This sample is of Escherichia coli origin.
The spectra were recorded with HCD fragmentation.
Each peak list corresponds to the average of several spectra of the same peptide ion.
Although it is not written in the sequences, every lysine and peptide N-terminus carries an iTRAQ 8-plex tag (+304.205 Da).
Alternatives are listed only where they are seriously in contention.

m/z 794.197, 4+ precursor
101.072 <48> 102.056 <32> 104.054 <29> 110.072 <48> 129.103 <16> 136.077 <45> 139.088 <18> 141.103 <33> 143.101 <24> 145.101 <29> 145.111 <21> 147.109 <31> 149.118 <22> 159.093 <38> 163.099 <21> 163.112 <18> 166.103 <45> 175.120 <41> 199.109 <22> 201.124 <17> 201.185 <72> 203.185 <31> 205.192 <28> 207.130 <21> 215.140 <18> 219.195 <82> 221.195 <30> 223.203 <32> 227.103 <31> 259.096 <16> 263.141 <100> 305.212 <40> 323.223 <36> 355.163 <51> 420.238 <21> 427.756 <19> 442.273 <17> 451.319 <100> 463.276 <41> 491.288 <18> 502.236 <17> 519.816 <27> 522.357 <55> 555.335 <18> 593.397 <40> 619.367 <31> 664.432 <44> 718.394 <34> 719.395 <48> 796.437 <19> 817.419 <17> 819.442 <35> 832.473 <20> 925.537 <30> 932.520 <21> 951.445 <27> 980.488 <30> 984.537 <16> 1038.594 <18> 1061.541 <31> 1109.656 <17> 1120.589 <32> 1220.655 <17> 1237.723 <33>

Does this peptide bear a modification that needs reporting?
Affirmative: deamidation on N5.

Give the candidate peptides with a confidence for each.
HALLN[+0.9840]AIAQPEQFVEISETLAAAK [high]

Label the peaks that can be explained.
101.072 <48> [immonium Q] 102.056 <32> [immonium E] 104.054 <29> [?] 110.072 <48> [immonium H] 129.103 <16> [?] 136.077 <45> [?] 139.088 <18> [?] 141.103 <33> [?] 143.101 <24> [?] 145.101 <29> [?] 145.111 <21> [?] 147.109 <31> [?] 149.118 <22> [?] 159.093 <38> [?] 163.099 <21> [?] 163.112 <18> [?] 166.103 <45> [?] 175.120 <41> [?] 199.109 <22> [?] 201.124 <17> [?] 201.185 <72> [?] 203.185 <31> [?] 205.192 <28> [?] 207.130 <21> [?] 215.140 <18> [?] 219.195 <82> [?] 221.195 <30> [?] 223.203 <32> [?] 227.103 <31> [?] 259.096 <16> [?] 263.141 <100> [?] 305.212 <40> [intact tag] 323.223 <36> [?] 355.163 <51> [QPE internal] 420.238 <21> [?] 427.756 <19> [b5 2+] 442.273 <17> [b1] 451.319 <100> [y1] 463.276 <41> [b6 2+] 491.288 <18> [?] 502.236 <17> [PEQF internal] 519.816 <27> [b7 2+] 522.357 <55> [y2] 555.335 <18> [b8 2+] 593.397 <40> [y3] 619.367 <31> [b9 2+] 664.432 <44> [y4] 718.394 <34> [?] 719.395 <48> [?] 796.437 <19> [b12 2+] 817.419 <17> [?] 819.442 <35> [?] 832.473 <20> [?] 925.537 <30> [b6] 932.520 <21> [?] 951.445 <27> [?] 980.488 <30> [?] 984.537 <16> [?] 1038.594 <18> [?] 1061.541 <31> [?] 1109.656 <17> [b8] 1120.589 <32> [?] 1220.655 <17> [?] 1237.723 <33> [b9]

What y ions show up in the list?
y1, y2, y3 and y4.

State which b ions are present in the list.
b1, b5, b6, b7, b8, b9 and b12.